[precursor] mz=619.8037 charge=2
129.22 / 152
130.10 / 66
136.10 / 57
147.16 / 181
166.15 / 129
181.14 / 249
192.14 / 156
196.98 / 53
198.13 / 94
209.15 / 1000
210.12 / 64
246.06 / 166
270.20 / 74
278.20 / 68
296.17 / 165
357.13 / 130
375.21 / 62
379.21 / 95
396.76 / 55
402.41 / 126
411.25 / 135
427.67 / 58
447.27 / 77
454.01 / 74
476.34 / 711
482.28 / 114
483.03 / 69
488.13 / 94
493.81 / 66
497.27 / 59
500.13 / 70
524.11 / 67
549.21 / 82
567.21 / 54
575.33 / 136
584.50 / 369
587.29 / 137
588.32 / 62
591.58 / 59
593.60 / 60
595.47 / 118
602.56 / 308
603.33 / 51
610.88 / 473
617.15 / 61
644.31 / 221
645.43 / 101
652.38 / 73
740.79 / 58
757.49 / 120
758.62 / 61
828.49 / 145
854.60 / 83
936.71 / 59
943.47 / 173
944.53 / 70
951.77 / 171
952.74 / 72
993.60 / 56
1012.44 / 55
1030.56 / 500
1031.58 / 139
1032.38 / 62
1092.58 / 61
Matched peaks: 147.16 y1 +K, 375.21 y3 +EV, 587.29 y5 +PD, 644.31 y6 +G, 757.49 y7 +L, 379.21 y7 2+, 828.49 y8 +A, 943.47 y9 +D, 1030.56 y10 +S, 584.50 y11 2+ +H, 209.15 b2 +AH, 296.17 b3 +S, 411.25 b4 +D, 482.28 b5 +A, 595.47 b6 +L, 652.38 b7 +G, 993.60 b10 +PDE, 1092.58 b11 +V, 129.22 y1-H2O, 1012.44 y10-H2O, 575.33 y11-H2O 2+, 192.14 b2-NH3, 278.20 b3-H2O, 181.14 a2, 610.88 precursor-H2O 2+, 588.32 y5 isotope, 645.43 y6 isotope, 758.62 y7 isotope, 944.53 y9 isotope, 1031.58 y10 isotope
ID: AHSDALGPDEVK (99%)
PTMs: none
Monoisotopic mass: 1237.5939 Da
Mass error: -0.8 ppm
Matched intensity: 61%
Bonds covered: 10 of 11
Protein match: Transketolase (tkt, A0AAX3WE77)
Location: 281-292
Precursor neutral mass: 1237.593 Da
Residues the ladder does not order: P8-D9

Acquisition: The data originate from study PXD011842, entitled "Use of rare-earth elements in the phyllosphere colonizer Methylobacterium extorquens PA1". The sample derives from Methylorubrum extorquens PA1. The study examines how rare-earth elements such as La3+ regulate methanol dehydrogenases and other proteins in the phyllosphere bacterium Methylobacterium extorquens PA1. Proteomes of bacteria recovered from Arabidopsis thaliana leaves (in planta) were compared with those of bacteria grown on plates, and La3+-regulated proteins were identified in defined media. Experimental condition: strain: PA1; material: bacterial cells. Digestion protease: trypsin. MS/MS on Orbitrap Fusion, fragmentation by HCD. The fragment scans are low resolution (about ±0.5 m/z).